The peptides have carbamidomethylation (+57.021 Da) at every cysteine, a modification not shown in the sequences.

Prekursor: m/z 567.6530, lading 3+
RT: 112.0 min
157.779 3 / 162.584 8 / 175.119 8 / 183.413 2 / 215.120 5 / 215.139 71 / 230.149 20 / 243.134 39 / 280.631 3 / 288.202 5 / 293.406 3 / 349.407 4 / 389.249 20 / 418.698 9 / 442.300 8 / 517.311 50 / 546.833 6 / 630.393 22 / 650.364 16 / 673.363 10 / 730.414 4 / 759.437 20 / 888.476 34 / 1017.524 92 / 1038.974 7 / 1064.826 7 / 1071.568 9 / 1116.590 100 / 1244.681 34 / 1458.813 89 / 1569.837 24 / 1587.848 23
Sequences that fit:
1. LELTKVEEEIQTLR, probability 0.99
Modifications: none
Formula: C74H129N19O26
Theoretical neutral mass: 1699.9356 Da
Intensity explained: 90%
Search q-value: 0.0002
Measured neutral mass: 1699.937 Da
Explained peaks: 175.119 = y1; 215.139 = a2; 230.149 = int TK; 243.134 = b2; 288.202 = y2; 389.249 = y3; 442.300 = int LTKV; 517.311 = y4; 630.393 = y5; 673.363 = y11++; 759.437 = y6; 888.476 = y7; 1017.524 = y8; 1071.568 = b9; 1116.590 = y9; 1244.681 = y10; 1458.813 = y12; 1569.837 = y13-H2O; 1587.848 = y13

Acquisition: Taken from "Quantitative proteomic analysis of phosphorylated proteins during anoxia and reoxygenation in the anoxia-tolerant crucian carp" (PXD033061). The sample was obtained from Carassius carassius. The sample: material: brain; extract: phosphopeptides (TiO2 enrichment). Cleavage enzyme: trypsin. Spectrometer: Q Exactive.